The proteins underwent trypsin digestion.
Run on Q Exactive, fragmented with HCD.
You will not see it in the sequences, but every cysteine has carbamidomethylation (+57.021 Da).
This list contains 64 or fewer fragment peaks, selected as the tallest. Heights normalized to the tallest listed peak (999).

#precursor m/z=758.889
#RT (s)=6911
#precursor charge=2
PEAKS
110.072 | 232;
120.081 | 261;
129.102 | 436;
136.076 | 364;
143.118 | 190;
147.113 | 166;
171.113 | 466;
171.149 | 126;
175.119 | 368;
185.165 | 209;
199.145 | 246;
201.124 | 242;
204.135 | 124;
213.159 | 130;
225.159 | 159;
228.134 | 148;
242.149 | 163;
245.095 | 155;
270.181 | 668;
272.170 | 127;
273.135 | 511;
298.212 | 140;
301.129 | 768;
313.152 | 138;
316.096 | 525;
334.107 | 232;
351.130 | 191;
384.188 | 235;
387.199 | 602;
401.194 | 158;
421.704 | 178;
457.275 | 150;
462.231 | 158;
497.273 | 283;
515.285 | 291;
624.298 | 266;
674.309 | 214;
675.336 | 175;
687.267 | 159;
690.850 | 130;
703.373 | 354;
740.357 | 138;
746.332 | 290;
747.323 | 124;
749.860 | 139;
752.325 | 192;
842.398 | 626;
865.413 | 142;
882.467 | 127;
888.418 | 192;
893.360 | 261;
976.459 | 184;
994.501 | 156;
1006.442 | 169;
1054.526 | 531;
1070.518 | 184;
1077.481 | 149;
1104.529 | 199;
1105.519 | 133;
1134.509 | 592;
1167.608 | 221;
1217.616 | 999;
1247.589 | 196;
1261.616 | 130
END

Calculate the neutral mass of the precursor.
M = (m/z − 1.00728) × 2 = 1515.763 Da.

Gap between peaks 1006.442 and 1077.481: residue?
The observed gap, 71.039, agrees with the residue mass of alanine (A), 71.037.

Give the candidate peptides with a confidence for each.
VAVIGAIM[+15.9949]GSDNPEK (near certain, 99%)

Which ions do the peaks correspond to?
270.181,b_3
1134.509,y_11
171.113,b_2
129.102,y_1-H2O
746.332,y_7
624.298,y_12 2+
893.360,y_8
1247.589,y_12
143.118,a_2
1006.442,y_9
147.113,y_1
242.149,internal-IGA
1077.481,y_10